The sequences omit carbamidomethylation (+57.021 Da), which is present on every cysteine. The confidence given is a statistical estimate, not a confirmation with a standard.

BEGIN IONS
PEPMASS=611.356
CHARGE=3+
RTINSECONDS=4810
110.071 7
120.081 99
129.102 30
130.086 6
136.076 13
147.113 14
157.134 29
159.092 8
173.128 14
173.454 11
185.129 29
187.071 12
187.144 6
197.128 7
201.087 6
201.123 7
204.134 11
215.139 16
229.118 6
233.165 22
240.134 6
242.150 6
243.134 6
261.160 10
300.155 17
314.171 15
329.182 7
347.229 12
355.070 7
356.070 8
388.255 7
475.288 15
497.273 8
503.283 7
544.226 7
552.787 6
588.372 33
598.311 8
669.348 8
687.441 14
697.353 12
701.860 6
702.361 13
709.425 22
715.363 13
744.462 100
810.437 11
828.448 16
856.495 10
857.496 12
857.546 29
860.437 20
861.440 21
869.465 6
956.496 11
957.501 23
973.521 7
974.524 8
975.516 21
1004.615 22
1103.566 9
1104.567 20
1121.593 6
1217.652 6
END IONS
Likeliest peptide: EKLDQTLFLGVIQSLK [0.99]
Intensity explained: 59%
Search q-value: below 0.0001
Protein: Metal-dependent hydrolase domain-containing protein (SMUL_0732, A0AA86AK42)
Organism: Sulfurospirillum multivorans
Observed mass: 1831.046 Da
Residues the ladder does not order: E1-T6, S14-L15
Matched peaks: y1 (147.113); y3 (347.229); y4 (475.288); y5 (588.372); y6 (687.441); y7 (744.462); y8 (857.546); y9 (1004.615); b6 (715.363); b7 (828.448); b8 (975.516); y1-H2O (129.102); y1-NH3 (130.086); b2-H2O (240.134); b6-H2O (697.353); b7-H2O (810.437); b8-H2O (957.501); internal-SL-CO (173.128); internal-TL-CO (187.144); internal-TL-H2O (197.128); internal-SL (201.123); internal-TL (215.139); internal-LD (229.118); internal-LF-CO (233.165); internal-IQ (242.150); internal-LF (261.160); internal-IQS (329.182); imm F (120.081)
Probable co-eluting peptide: LAEIGEIFSSIAHQWK (3+), giving b2 (185.129); b3 (314.171); y4 (598.311); y5 (669.348); y7 (869.465); y8 (956.496); y9 (1103.566)

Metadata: Species in the dataset: Sulfurospirillum multivorans and Sulfurospirillum cavolei NBRC 109482. Conditions of this sample: material: cells; extract: crude extract, short SDS gel cleanup. The proteins had been digested by trypsin. The spectra come from Orbitrap Fusion, and fragmentation was by HCD.